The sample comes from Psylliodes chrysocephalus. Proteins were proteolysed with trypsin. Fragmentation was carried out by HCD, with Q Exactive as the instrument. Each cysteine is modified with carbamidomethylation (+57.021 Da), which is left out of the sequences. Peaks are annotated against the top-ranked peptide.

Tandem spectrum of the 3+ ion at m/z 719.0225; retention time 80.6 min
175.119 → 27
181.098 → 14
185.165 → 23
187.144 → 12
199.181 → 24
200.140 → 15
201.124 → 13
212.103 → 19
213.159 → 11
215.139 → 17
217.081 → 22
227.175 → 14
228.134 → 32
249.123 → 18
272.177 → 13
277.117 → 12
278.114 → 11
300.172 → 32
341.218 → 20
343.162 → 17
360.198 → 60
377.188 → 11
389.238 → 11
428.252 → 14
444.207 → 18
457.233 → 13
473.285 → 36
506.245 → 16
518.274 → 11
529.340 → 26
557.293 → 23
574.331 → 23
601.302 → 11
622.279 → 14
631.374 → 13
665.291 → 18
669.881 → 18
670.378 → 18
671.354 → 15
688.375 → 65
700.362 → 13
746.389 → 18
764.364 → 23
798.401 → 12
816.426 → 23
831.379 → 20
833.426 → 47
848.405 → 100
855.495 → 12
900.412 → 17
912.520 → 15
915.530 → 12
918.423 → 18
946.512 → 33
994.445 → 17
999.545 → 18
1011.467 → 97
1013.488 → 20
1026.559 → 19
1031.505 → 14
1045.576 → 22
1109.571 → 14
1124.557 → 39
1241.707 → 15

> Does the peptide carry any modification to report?
Nope.

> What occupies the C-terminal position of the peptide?
Arginine, symbol R.

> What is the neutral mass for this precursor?
2154.046 Da, where the mass equals 3 times (m/z − 1.00728).

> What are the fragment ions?
* 175.119 = y1
* 360.198 = y3
* 473.285 = y4
* 574.331 = y5
* 688.375 = y6
* 848.405 = y7
* 1011.467 = y8
* 506.245 = y8^2
* 1124.557 = y9
* 217.081 = b2
* 444.207 = b4
* 557.293 = b5
* 918.423 = b8
* 1031.505 = b9
* 671.354 = y6-NH3
* 831.379 = y7-NH3
* 994.445 = y8-NH3
* 900.412 = b8-H2O
* 1013.488 = b9-H2O
* 187.144 = internal TL-CO
* 199.181 = internal LL-CO
* 200.140 = internal LN-CO
* 215.139 = internal TL
* 227.175 = internal LL
* 228.134 = internal LN
* 341.218 = internal LNL
* 343.162 = internal DLN

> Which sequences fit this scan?
1) TDLNLMETLLYCNTIGQR - very strong, 99%

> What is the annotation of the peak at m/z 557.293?
For m/z 557.293, the assignment is b5: the first 5 residues (TDLNL), charge 1+.